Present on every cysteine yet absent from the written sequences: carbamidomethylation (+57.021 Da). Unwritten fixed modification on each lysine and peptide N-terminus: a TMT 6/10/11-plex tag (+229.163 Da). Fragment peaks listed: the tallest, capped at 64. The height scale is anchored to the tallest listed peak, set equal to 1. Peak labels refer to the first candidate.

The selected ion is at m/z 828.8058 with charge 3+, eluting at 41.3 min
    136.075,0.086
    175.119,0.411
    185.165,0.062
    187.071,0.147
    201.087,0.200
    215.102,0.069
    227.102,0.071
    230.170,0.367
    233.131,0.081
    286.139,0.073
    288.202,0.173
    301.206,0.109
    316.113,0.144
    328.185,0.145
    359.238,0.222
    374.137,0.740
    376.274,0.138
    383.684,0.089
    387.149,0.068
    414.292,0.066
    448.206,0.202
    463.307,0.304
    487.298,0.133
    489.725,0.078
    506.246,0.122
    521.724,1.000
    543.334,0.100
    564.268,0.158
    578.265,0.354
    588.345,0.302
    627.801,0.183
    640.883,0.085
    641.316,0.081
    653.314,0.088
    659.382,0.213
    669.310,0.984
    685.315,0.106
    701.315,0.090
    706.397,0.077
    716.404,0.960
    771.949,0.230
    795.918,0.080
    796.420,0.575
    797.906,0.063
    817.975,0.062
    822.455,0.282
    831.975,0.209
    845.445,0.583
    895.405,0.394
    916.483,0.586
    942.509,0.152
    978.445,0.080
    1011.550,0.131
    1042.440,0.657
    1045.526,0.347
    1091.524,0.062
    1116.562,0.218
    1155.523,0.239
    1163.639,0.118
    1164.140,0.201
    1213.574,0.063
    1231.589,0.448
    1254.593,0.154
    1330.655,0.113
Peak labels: immonium Y at 136.075, tag ion at 230.170, b1 at 301.206, y1 at 376.274, b2 at 414.292, y2 at 463.307, b3 at 543.334, y7 2+ at 640.883, y9 2+ at 771.949, y5 at 822.455, b12 2+ at 831.975, b8 at 942.509, b15 2+ at 1011.550
Possible sequences:
- ALEAGGVDYVTKPFDSK 0.90
Mass error: +3.0 ppm
Intensity explained: 15%
Bond coverage: 8 of 16
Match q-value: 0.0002
Measured neutral mass: 2483.396 Da
Residues whose order the peaks leave open: A4-D8, Y9-V10, T11-K12, P13-D15
Looks chimeric with: EM(ox)YPEM(ox)IVDAEAEGATQALR, charge 3, m/z 829.07; its peaks: y1 at 175.119, y2 at 288.202, y3 at 359.238, y4 at 487.298, b2 at 506.246, y5 at 588.345, y6 at 659.382, b3 at 669.310, y7 at 716.404, y8 at 845.445, b5 at 895.405, y9 at 916.483, b6 at 1042.440, y10 at 1045.526, y11 at 1116.562, b7 at 1155.523, y12 at 1231.589, b8 at 1254.593, y13 at 1330.655

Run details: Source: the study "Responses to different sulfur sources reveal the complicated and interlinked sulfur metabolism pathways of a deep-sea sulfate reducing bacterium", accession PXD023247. Origin (species): Oceanidesulfovibrio marinus. Conditions of this sample: run type: fraction series; strain: CS1; material: cells. Enzyme used for proteolysis: trypsin. Precursors were fragmented using HCD; instrument: Q Exactive Plus.